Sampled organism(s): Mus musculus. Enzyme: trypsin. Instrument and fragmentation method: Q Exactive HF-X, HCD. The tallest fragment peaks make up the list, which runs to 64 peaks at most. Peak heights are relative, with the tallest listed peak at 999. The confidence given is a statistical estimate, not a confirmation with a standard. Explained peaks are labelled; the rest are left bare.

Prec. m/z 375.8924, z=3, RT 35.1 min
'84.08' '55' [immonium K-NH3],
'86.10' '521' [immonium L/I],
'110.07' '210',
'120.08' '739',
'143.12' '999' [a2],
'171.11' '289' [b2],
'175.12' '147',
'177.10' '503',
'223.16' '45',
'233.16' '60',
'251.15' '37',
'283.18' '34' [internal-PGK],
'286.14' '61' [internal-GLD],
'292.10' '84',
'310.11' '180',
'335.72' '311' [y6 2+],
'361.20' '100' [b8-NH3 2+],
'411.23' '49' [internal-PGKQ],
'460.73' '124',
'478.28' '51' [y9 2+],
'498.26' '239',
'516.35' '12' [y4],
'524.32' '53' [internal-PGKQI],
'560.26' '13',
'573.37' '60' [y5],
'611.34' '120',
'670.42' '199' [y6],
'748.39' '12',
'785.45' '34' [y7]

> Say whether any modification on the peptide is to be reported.
Nope.

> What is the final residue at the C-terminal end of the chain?
K, lysine.

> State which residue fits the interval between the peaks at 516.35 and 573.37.
The distance between the peaks is 57.02, which fits the residue mass of glycine (G), 57.02.

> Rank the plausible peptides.
GLGLDPGKQIK
Chance of being right: 0.99

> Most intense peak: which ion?
The ion a2 gives the peak at m/z 143.12; it corresponds to the first 2 residues (GL), charge 1+, minus CO.